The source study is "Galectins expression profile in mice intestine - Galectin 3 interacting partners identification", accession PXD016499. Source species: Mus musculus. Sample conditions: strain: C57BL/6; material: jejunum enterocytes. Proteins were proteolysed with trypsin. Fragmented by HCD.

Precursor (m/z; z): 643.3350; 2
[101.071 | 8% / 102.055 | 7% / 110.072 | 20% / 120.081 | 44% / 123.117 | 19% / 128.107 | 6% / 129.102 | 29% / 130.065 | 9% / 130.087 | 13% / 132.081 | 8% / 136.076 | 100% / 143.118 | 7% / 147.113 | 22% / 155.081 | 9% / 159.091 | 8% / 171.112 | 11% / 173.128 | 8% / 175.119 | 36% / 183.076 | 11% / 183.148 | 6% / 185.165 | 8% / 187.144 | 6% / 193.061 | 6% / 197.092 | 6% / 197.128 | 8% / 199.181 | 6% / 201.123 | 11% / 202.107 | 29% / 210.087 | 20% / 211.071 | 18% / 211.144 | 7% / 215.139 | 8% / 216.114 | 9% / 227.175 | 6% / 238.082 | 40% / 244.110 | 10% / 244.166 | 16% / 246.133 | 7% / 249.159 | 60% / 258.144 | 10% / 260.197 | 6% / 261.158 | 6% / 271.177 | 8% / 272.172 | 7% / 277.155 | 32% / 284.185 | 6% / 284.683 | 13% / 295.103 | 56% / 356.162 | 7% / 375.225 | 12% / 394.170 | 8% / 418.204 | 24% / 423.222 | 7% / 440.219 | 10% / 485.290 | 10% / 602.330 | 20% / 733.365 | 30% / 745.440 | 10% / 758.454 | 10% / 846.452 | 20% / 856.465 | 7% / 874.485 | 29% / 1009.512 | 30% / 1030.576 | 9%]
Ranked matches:
1. YIYIMGIQER 0.99
Molecular formula: C59H92N14O16S; Calculated mass: 1284.6536 Da; Bonds covered: 5 of 9; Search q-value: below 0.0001; From protein: NAD-dependent malic enzyme, mitochondrial (Me2, Q99KE1); Species: Mus musculus; Observed mass: 1284.655 Da; Order not fixed by the main ion series: Y1-I2, G6-E9
Peak assignments: imm(Q) = 101.071, imm(E) = 102.055, imm(Y) = 136.076, y1 = 175.119, a2 = 249.159, b2 = 277.155, b3 = 440.219, y5 = 602.330, y6 = 733.365, y7 = 846.452, y8 = 1009.512